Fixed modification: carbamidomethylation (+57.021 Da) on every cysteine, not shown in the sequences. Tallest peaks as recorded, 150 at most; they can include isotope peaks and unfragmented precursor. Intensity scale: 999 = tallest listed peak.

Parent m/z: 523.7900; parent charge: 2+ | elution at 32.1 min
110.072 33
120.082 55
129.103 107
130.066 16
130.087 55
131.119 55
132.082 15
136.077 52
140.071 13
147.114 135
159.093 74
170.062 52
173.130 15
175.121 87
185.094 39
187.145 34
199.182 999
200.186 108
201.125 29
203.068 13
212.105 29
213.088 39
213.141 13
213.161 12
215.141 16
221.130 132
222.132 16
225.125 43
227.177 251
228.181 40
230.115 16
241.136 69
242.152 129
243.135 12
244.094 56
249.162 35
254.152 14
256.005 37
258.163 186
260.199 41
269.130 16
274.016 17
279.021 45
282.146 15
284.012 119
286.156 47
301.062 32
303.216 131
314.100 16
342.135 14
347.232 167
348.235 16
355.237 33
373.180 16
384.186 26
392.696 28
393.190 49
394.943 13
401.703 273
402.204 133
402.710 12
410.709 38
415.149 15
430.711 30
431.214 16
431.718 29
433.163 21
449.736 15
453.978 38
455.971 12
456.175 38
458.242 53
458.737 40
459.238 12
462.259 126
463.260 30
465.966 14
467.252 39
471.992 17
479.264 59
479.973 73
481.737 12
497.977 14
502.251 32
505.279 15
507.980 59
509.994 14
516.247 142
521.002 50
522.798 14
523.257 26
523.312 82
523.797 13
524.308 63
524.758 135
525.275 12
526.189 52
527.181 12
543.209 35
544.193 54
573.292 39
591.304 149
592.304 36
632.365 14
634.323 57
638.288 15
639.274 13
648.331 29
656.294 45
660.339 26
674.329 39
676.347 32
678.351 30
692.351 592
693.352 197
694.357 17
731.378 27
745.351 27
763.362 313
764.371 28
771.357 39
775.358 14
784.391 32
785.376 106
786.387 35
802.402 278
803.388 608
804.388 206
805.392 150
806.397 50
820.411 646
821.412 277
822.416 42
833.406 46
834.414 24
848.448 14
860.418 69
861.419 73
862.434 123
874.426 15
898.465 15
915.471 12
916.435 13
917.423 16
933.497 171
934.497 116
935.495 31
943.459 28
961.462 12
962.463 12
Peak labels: 129.103 y1-H2O; 130.087 y1-NH3; 147.114 y1; 173.130 int SL-CO; 199.182 a2; 200.186 a2 M+1; 201.125 int SL; 203.068 int DS; 212.105 int QT-H2O; 227.177 b2; 228.181 b2 M+1; 230.115 int QT; 242.152 int LQ; 260.199 y2; 347.232 y3; 348.235 y3 M+1; 355.237 b3; 401.703 y7-H2O++; 402.204 y7-H2O++ M+1; 410.709 y7++; 433.163 int TEDS; 458.242 y8-H2O++; 458.737 y8-NH3++; 459.238 y8-NH3++ M+1; 462.259 y4; 463.260 y4 M+1; 467.252 y8++; 523.797 precursor++; 573.292 y5-H2O; 591.304 y5; 592.304 y5 M+1; 692.351 y6; 693.352 y6 M+1; 694.357 y6 M+2; 802.402 y7-H2O; 803.388 y7-NH3; 804.388 y7-NH3 M+1; 805.392 y7-NH3 M+2; 806.397 y7-NH3 M+3; 820.411 y7; 821.412 y7 M+1; 822.416 y7 M+2; 933.497 y8; 934.497 y8 M+1; 935.495 y8 M+2
Candidates:
1. LLQTEDSLK [90%]
Mods: none; Elemental formula: C45H79N11O17; Calculated monoisotopic mass: 1045.5655 Da; Explained intensity: 60%; From protein: Protein VAC14 homolog (VAC14, Q08AM6); Organism: Homo sapiens

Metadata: The sample derives from Homo sapiens. Fragmentation used: HCD.